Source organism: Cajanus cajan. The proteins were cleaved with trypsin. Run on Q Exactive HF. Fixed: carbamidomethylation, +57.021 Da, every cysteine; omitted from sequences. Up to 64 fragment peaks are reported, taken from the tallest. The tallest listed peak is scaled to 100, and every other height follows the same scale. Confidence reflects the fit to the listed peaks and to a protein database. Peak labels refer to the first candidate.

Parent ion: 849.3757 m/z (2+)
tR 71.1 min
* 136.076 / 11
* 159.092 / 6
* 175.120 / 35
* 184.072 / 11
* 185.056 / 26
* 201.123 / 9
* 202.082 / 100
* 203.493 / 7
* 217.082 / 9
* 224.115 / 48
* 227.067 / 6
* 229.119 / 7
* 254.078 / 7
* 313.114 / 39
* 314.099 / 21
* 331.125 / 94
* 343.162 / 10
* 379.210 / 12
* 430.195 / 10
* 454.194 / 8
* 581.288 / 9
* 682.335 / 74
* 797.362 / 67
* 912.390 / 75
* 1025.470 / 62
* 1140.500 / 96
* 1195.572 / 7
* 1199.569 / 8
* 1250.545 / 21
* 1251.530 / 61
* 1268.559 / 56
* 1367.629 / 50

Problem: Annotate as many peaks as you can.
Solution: 175.120: y1; 379.210: y3; 581.288: y5; 682.335: y6; 797.362: y7; 912.390: y8; 1025.470: y9; 1140.500: y10; 1268.559: y11; 1367.629: y12; 202.082: b2; 331.125: b3; 430.195: b4; 1250.545: y11-H2O; 1251.530: y11-NH3; 184.072: b2-H2O; 185.056: b2-NH3; 313.114: b3-H2O; 314.099: b3-NH3; 201.123: internal-EV-CO; 217.082: internal-SE; 229.119: internal-EV; 343.162: internal-VQD

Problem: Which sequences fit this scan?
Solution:
* NSEVQDIDDTAMGFR, probability 99%

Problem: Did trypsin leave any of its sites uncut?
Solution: None present.

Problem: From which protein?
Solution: Ent-copalyl diphosphate synthase (KK1_009931, A0A151TUH3), residues 271 to 285 (shared; other genes: 1).

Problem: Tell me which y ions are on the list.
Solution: y1, y3, y5, y6, y7, y8, y9, y10, y11 and y12.

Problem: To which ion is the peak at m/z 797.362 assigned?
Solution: m/z 797.362: y7, the last 7 residues (DTAMGFR), charge 1+.